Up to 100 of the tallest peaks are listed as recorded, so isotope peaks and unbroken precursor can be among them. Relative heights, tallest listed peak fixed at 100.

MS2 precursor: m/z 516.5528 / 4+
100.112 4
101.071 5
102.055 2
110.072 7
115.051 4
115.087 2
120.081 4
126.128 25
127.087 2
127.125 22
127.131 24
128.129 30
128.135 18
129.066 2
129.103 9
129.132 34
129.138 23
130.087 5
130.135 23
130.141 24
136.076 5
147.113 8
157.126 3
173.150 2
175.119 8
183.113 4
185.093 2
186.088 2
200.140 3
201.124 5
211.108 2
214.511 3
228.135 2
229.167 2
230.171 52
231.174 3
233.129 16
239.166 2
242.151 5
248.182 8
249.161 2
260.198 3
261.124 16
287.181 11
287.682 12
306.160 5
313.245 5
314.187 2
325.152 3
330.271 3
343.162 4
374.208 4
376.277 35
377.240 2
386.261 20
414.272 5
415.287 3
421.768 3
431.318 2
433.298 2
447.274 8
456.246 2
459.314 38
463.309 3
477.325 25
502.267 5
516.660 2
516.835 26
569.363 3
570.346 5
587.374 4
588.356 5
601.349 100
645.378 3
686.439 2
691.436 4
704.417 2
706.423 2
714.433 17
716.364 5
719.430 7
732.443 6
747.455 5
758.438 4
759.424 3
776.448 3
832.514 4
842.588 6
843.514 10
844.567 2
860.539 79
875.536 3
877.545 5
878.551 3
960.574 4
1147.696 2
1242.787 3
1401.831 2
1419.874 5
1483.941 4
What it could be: {"TK[+229.1629]PYIQVDIGGGQTK[+229.1629]": "very strong"}
Calculated mass: 2062.1828 Da
Mass error: -0.4 ppm
Species: Homo sapiens
Observed mass: 2062.182 Da
Stretches of unproven order: T1-K2, P3-Y4, V7-I9, G10-Q13
Peak identities: 230.171: intact tag; 459.314: b2+; 376.277: y1+; 129.132: tag reporter; 128.129: tag reporter; 477.325: y2+; 126.128: tag reporter; 127.131: tag reporter; 130.141: tag reporter; 129.138: tag reporter; 130.135: tag reporter; 127.125: tag reporter; 128.135: tag reporter; 719.430: b4+; 716.364: internal-PYIQVD; 101.071: Imm-Q; 502.267: internal-PYIQ; 136.076: Imm-Y; 588.356: y3-NH3+; 374.208: internal-PYI; 343.162: internal-QVD; 587.374: y3-H2O+; 758.438: y6-H2O+; 691.436: a4+; 832.514: b5+; 960.574: b6+; 231.174: intact tag isotope; 645.378: y4-NH3+; 776.448: y6+; 759.424: y6-NH3+; 431.318: a2+; 456.246: internal-IQVD; 228.135: internal-IGG; 239.166: y2++

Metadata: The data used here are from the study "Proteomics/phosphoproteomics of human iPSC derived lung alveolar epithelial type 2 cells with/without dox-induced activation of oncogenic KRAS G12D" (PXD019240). The sample comes from Homo sapiens. Conditions of this sample: strain: iPSC line with NKX2-1 GFP and SFTPC tdTomato reporters; material: iPSC-derived alveolar epithelial type 2 cells; genotype: doxycycline-inducible KRAS G12D in AAVS1; extract: whole proteome; tmt mix: doxycycline vs vehicle. Proteins were cut into peptides with trypsin. Run on Q Exactive HF-X. These are deconvoluted peaks, so an ion of higher charge, the precursor included, can appear at its 1+ m/z.